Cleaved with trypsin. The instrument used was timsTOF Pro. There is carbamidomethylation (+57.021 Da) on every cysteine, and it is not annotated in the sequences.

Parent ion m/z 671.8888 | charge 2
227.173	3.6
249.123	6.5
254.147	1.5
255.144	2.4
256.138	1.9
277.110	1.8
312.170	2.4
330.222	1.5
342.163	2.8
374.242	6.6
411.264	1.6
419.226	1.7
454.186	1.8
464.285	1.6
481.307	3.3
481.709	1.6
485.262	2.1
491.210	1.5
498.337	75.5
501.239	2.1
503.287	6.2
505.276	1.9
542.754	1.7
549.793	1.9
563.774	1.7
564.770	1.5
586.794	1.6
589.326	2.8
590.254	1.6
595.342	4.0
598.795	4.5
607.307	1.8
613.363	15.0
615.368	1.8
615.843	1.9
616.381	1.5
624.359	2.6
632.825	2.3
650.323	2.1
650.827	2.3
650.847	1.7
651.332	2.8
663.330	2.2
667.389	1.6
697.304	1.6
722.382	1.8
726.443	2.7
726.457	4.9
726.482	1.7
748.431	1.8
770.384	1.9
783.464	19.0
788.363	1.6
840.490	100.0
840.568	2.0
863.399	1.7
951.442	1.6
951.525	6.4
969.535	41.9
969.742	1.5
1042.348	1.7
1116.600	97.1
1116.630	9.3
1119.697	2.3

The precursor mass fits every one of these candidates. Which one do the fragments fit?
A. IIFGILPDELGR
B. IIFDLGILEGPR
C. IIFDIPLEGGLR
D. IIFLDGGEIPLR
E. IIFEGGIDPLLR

Best fit: E

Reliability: 99%
Annotated peaks: 227.173 is b2; 374.242 is b3; 481.307 is y4-NH3; 485.262 is y9²⁺; 498.337 is y4; 503.287 is b4; 549.793 is y10-H2O²⁺; 613.363 is y5; 726.457 is y6; 783.464 is y7; 840.490 is y8; 951.525 is y9-H2O; 969.535 is y9; 1116.600 is y10